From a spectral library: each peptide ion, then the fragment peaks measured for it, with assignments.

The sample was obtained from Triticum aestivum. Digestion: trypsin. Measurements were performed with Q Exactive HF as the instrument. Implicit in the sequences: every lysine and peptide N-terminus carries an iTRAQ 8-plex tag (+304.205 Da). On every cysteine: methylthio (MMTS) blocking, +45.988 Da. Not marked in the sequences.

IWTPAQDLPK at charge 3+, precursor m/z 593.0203
101.071 9 Imm-Q
110.071 8
130.065 20
136.075 12
141.093 9
141.102 14 internal-PA-CO
143.100 11
145.100 17
145.109 15
163.110 14
169.097 12 internal-PA
175.119 9
183.149 9
201.184 27
203.183 9
205.190 9
219.194 32
221.194 9
223.201 9
244.093 10 internal-QD
259.093 39
274.687 42 y2++
285.009 8
297.155 12 internal-PAQ
305.211 24 tag ion
355.070 18
412.182 39 internal-PAQD
418.293 58 b1+
451.315 55 y1+
500.298 15
535.815 28
548.367 100 y2+
600.310 8
604.373 26 b2+
640.885 11
661.389 11
687.409 23 b3-H2O+
705.420 50 b3+
873.506 8 b5+
1116.596 22 b7+
Estimated probability: 0.99

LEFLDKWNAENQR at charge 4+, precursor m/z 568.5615
102.055 18 Imm-E
110.071 10
130.065 25
132.080 10
136.075 17
141.093 31
143.101 12
145.100 16
147.109 18
153.107 17
158.092 9 y1-NH3+
159.091 87 Imm-W
170.059 10
175.118 20 y1+
201.184 19
203.183 24
219.193 14
221.194 16
233.164 11
303.299 8
305.207 27
388.281 10
390.296 9 a1+
417.220 25 y3+
418.291 57 b1+
451.315 16
546.260 24 y4+
547.334 100 b2+
617.298 49 y5+
666.408 15 a3+
675.362 16 y8++
677.908 25 b6++
694.401 60 b3+
714.316 14 y6-NH3+
731.342 43 y6+
732.878 12 y9++
900.390 10 y7-NH3+
917.422 22 y7+
922.513 20 b5+
939.533 8
Estimated probability: 0.99